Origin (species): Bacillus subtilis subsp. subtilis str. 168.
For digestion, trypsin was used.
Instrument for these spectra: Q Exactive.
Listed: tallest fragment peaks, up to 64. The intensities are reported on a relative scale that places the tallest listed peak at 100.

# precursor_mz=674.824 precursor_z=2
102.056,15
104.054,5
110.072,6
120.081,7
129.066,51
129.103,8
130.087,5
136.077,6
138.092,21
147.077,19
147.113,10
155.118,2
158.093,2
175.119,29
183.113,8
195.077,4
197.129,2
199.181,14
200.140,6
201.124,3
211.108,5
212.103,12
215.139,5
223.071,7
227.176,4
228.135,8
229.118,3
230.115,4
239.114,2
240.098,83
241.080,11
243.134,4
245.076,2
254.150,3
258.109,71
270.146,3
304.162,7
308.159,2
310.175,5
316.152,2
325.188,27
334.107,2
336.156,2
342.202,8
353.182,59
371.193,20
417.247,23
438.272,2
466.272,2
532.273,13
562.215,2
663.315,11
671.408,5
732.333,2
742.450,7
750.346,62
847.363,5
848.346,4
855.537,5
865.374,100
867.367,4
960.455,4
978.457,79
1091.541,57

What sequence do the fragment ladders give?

The precursor at m/z 674.824, charge 2+, has a neutral mass of 1347.633 Da.

Starting from water plus a proton (19.018), the y series reads from the C-terminus:
y1 175.119: +156.101 = R
y2 304.162: +129.043 = E
y3 417.247: +113.085 = L/I
y4 532.273: +115.026 = D
y5 663.315: +131.042 = M
y6 750.346: +87.031 = S
y7 865.374: +115.028 = D
y8 978.457: +113.083 = L/I
y9 1091.541: +113.084 = L/I
Mass difference, last y ion to MH+: 257.10 = a gap, perhaps A + W, or E + Q

Here is the b series, read from the N-terminus and starting from a proton (1.007):
b2 258.109: +257.102 = a gap, perhaps A + W, or E + Q
b3 371.193: +113.084 = L/I

Together the steps give [gap 257.102]LLDSMDLER, with each open stretch written as its mass. Read L as L or I.

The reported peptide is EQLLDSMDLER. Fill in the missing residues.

- EQ: calculated 257.101, observed 257.102
Peptide mass: 1347.634 Da (calculated).

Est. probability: 99%
Ions assigned: 175.119 is y1; 304.162 is y2; 417.247 is y3; 532.273 is y4; 663.315 is y5; 750.346 is y6; 865.374 is y7; 978.457 is y8; 1091.541 is y9; 258.109 is b2; 371.193 is b3; 158.093 is y1-NH3; 732.333 is y6-H2O; 847.363 is y7-H2O; 848.346 is y7-NH3; 960.455 is y8-H2O; 240.098 is b2-H2O; 241.080 is b2-NH3; 353.182 is b3-H2O; 466.272 is b4-H2O; 102.056 is a1; 230.115 is a2; 199.181 is int LL-CO; 201.124 is int LD-CO; 215.139 is int LE-CO; 227.176 is int LL; 229.118 is int LD; 243.134 is int LE; 316.152 is int LDS; 334.107 is int DSM; 342.202 is int LLD; 104.054 is imm. M